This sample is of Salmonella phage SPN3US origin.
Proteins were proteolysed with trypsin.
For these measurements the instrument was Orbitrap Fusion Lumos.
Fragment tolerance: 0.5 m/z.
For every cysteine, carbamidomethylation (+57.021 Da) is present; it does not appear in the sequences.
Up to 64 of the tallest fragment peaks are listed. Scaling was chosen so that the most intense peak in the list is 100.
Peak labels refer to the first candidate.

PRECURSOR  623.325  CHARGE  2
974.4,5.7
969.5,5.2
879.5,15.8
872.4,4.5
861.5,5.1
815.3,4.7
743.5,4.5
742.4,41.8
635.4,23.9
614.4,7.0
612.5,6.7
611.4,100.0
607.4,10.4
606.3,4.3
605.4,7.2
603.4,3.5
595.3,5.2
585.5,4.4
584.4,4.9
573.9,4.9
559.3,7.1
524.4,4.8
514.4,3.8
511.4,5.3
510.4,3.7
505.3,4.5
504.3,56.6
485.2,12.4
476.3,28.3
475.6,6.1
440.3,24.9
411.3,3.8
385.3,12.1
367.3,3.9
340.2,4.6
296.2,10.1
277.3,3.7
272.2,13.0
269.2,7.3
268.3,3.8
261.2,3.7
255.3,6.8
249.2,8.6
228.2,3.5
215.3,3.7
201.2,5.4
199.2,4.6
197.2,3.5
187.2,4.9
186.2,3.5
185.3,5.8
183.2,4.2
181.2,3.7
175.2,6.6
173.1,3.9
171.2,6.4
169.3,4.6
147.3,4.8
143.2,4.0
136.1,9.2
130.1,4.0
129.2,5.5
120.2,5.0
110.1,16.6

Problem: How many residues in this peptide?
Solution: Its length is 11 residues.

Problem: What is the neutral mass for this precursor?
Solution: 1244.635 Da = 2 × (m/z − 1.00728).

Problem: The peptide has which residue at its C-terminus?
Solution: R, that is, arginine.

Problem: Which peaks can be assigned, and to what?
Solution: 175.2 y1, 272.2 y2, 385.3 y3, 514.4 y4, 611.4 y5, 742.4 y6, 879.5 y7, 440.3 y7^2, 511.4 y9^2, 296.2 b3, 504.3 b5, 635.4 b6, 974.4 b9, 255.3 y2-17, 197.2 a2, 268.3 a3, 607.4 a6, 110.1 H immonium, 505.3 b5 M+1, 612.5 y5 M+1, 743.5 y6 M+1

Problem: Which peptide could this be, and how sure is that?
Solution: (-17.03)-QLAAHMPEIPR (very high, 99%)

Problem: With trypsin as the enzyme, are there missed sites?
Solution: None were missed.